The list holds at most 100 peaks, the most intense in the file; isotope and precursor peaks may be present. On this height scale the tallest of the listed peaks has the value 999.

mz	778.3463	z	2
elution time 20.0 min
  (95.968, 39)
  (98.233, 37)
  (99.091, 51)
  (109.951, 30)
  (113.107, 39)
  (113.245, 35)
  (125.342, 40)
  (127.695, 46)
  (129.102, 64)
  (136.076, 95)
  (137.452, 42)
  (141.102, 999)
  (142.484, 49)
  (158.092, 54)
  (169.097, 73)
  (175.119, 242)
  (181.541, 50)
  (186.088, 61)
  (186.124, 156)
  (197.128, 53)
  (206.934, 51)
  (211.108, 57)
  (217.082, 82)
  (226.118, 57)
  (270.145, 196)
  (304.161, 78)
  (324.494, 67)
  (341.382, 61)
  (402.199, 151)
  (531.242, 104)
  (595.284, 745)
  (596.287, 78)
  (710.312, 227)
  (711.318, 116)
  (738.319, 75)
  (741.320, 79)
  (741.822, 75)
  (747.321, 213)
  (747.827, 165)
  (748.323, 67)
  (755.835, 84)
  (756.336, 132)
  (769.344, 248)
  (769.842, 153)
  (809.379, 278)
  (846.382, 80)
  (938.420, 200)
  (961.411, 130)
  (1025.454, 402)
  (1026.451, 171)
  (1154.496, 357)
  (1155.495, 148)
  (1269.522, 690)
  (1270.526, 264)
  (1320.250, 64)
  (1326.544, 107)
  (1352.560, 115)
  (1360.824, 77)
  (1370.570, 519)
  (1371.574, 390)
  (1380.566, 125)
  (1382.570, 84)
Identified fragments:
y_4: 595.284
y_10: 1269.522
y_11: 1370.570
y_8: 1025.454
y_11+i: 1371.574
y_9: 1154.496
y_6: 809.379
y_10+i: 1270.526
precursor-H2O²⁺: 769.344
y_1: 175.119
y_5: 710.312
b_6: 747.321
y_7: 938.420
b_2-NH3: 270.145
y_8+i: 1026.451
precursor-H2O²⁺+i: 769.842
b_3: 402.199
y_9+i: 1155.495
b_8: 961.411
y_5+i: 711.318
y_11-H2O: 1352.560
b_4: 531.242
imm(Y): 136.076
int(TD): 217.082
b_7: 846.382
y_4+i: 596.287
y_2: 304.161
b_6+i: 748.323
y_1-NH3: 158.092
Possible identities:
1) K[Carbamidomethyl]TDESEVDYQER | 0.50
2) [Carbamidomethyl]-KTDESEVDYQER | 0.35
Positional isomers that this scan does not fully resolve.

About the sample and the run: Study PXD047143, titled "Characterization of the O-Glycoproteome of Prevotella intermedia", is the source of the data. Species of origin: Prevotella intermedia ATCC 25611 = DSM 20706. Conditions of this sample: strain: ATCC 25611. Proteins were proteolysed with trypsin. Acquired on Orbitrap Fusion Lumos.